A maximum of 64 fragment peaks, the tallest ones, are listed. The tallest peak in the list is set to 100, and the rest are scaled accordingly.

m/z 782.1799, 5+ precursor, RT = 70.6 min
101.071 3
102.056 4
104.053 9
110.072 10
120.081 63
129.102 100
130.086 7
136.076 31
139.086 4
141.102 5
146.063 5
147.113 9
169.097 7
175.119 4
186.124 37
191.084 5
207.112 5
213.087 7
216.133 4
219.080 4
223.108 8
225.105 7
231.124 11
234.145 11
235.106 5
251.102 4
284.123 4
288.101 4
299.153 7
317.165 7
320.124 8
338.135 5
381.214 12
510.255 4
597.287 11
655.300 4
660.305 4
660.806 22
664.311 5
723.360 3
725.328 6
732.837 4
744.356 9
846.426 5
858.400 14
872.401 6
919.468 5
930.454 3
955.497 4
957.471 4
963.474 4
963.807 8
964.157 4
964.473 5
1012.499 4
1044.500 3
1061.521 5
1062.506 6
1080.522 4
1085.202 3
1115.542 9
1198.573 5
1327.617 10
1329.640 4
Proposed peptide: GKMSSYAFFVQTC(cam)REEHKKKHPDASVNFSEFSK, probability 0.99
Mods: carbamidomethylation on C13
Intensity explained: 81%
Bond coverage: 19 of 32
From protein: High mobility group protein B1 (HMGB1, P09429)
Position in protein: 11-43
Protein's organism: Homo sapiens
Measured neutral mass: 3905.863 Da
Order not shown by the fragments: G1-K2, S4-Y6, Q11-K20, P22-D23
Ions assigned:
y1-H2O: 129.102
Imm-F: 120.081
b2: 186.124
Imm-Y: 136.076
y7: 858.400
y3: 381.214
y2: 234.145
y5: 597.287
Imm-H: 110.072
y12: 1327.617
y6: 744.356
Imm-M: 104.053
y1: 147.113
y10: 1115.542
int(SSY-H2O): 320.124
int(SY-CO): 223.108
y24+++ isotope: 963.807
b2-NH3: 169.097
b3: 317.165
int(PD): 213.087
y1-NH3: 130.086
b8: 872.401
b7: 725.328
y12++: 664.311
int(MS-CO): 191.084
int(YA): 235.106
int(YA-CO): 207.112
int(SSY): 338.135
y26+++: 1061.521
y4: 510.255
int(MS): 219.080
y25+++: 1012.499
y8: 957.471
b12-H2O: 1329.640
int(SY): 251.102
Imm-E: 102.056
y24+++: 963.474
int(PDA): 284.123
y13++: 732.837
y2-H2O: 216.133
y12-H2O++: 655.300
y9: 1044.500
y27+++: 1085.202
y23+++: 930.454
Imm-Q: 101.071

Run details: The biological material was derived from Homo sapiens. Conditions of this sample: material: peripheral blood mononuclear cells; treatment: inflammatory stimulation plus dexamethasone; extract: nuclear proteins; method: Q Exactive LC-MS/MS. Proteolysis was carried out with trypsin. Spectra were acquired by HCD fragmentation.